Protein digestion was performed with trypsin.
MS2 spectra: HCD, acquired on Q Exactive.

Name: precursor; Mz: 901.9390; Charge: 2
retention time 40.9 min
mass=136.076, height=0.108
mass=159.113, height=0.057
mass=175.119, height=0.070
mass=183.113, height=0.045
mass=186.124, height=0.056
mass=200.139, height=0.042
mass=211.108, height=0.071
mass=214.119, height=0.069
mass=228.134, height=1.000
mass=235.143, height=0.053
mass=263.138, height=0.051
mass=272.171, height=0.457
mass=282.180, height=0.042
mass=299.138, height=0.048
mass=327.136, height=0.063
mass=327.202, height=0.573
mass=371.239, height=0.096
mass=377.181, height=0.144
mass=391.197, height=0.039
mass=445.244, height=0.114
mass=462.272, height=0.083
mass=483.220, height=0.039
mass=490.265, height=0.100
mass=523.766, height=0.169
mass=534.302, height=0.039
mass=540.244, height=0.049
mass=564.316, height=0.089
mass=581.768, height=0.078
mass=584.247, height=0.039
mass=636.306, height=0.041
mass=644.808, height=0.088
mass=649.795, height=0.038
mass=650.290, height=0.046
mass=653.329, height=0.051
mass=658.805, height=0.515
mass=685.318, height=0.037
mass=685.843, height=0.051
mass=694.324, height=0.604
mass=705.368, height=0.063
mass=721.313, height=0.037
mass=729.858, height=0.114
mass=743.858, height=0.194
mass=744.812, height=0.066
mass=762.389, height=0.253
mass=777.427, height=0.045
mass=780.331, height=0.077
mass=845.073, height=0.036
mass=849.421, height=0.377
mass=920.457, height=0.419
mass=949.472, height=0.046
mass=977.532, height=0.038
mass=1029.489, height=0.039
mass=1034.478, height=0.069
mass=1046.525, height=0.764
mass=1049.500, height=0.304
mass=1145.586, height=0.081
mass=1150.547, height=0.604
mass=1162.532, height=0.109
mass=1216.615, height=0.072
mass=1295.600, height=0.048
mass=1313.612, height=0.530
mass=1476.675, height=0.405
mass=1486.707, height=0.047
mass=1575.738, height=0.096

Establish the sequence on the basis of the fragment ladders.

The precursor ion at m/z 901.9390 carries charge 2+, so its neutral mass is 1801.863 Da.

y series from the C-terminal end, starting value H2O + H+ (19.018):
y1 175.119: +156.101 = R
y2 272.171: +97.052 = P
y3 371.239: +99.068 = V
y4 534.302: +163.063 = Y
y6 705.368: +171.066 = perhaps G + N (order unknown)
y7 762.389: +57.021 = G
y8 849.421: +87.032 = S
y9 920.457: +71.036 = A
y10 1049.500: +129.043 = E
y11 1150.547: +101.047 = T
y12 1313.612: +163.065 = Y
y13 1476.675: +163.063 = Y
y14 1575.738: +99.063 = V
From the final y ion to the full peptide (MH+): 227.13 = perhaps A + R, or L/I + N, or Q + V (order unknown)

Here is the b series, read from the N-terminus and starting from a proton (1.007):
b2 228.134: +227.127 = perhaps A + R, or L/I + N, or Q + V (order unknown)
b3 327.202: +99.068 = V
b4 490.265: +163.063 = Y
b5 653.329: +163.064 = Y

The steps fix [227.127]VYYTEASG[171.066]YVPR, where a mass stands for residues that they leave open.

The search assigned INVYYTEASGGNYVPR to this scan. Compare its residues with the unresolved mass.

227.127 Da is IN, whose residues add up to 227.127.
171.066 Da is GN, whose residues add up to 171.064.
Calculated mass 1801.864 Da; observed 1801.863 Da.

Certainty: secure, 99%
Peak annotations: 136.08 Y immonium | 175.12 y1 | 186.12 NV-CO internal | 200.14 a2 | 211.11 b2-NH3 | 214.12 NV internal | 228.13 b2 | 235.14 VY-CO internal | 263.14 VY internal | 272.17 y2 | 299.14 YY-CO internal | 327.14 YY internal | 327.20 b3 | 371.24 y3 | 377.18 NVY internal | 462.27 a4 | 490.27 b4 | 534.30 y4 | 540.24 NVYY internal | 636.31 b5-NH3 | 653.33 b5 | 705.37 y6 | 762.39 y7 | 849.42 y8 | 920.46 y9 | 1049.50 y10 | 1150.55 y11 | 1295.60 y12-H2O | 1313.61 y12 | 1476.68 y13 | 1575.74 y14